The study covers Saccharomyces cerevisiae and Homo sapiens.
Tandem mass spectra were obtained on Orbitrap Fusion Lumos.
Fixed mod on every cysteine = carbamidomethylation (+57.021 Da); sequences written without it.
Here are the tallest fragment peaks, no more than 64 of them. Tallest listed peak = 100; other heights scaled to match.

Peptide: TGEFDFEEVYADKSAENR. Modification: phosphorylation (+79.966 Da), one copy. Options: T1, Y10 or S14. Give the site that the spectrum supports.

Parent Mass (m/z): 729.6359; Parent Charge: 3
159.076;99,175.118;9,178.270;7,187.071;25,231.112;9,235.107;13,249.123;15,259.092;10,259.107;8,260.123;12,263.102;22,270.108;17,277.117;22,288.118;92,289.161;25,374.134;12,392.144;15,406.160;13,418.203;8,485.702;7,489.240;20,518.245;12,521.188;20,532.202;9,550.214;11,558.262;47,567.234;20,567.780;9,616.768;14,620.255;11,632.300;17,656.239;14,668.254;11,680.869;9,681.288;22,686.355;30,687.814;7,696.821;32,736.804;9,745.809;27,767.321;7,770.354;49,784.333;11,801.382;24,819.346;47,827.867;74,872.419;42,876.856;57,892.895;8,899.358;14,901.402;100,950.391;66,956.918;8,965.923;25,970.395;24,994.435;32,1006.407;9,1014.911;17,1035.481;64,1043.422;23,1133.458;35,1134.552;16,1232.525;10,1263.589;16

The site that agrees with y5 at 656.239, y7 at 899.358 and y8 at 970.395 is S14 and not Y10. The observation of b2 at 159.076, b3 at 288.118 and y15^2 at 950.391 is consistent with S14 and inconsistent with T1. Result: site S14, TGEFDFEEVYADKS[Phospho]AENR.

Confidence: secure
Peak labels:
901.402 → y15-98^2
159.076 → b2
288.118 → b3
827.867 → y14-98^2
950.391 → y15^2
1035.481 → y9-98
876.856 → y14^2
770.354 → y13-98^2
819.346 → y13^2
558.262 → y5-98
872.419 → y8-98
1133.458 → y9
994.435 → y17-98^2
696.821 → y12-98^2
686.355 → y6-98
745.809 → y12^2
187.071 → internal-GE
289.161 → y2
965.923 → y16-98^2
970.395 → y8
801.382 → y7-98
1043.422 → y17^2
681.288 → y11^2
277.117 → internal-EF
263.102 → internal-FD
489.240 → y4
567.234 → y9^2
521.188 → internal-DFEE
270.108 → b3-18
1014.911 → y16^2
632.300 → y11-98^2
1134.552 → y10-98
1263.589 → y11-98
249.123 → internal-EF-28
392.144 → internal-EFD
616.768 → y10^2
656.239 → y5
899.358 → y7
406.160 → internal-FEE
235.107 → internal-YA
518.245 → y9-98^2
260.123 → a3
374.134 → internal-EFD-18
784.333 → y6
550.214 → b5
259.092 → internal-EE
1232.525 → y10
736.804 → y12-18^2
175.118 → y1
532.202 → b5-18
567.780 → y10-98^2
1006.407 → y16-17^2
418.203 → y3
259.107 → internal-EF-18
485.702 → y8^2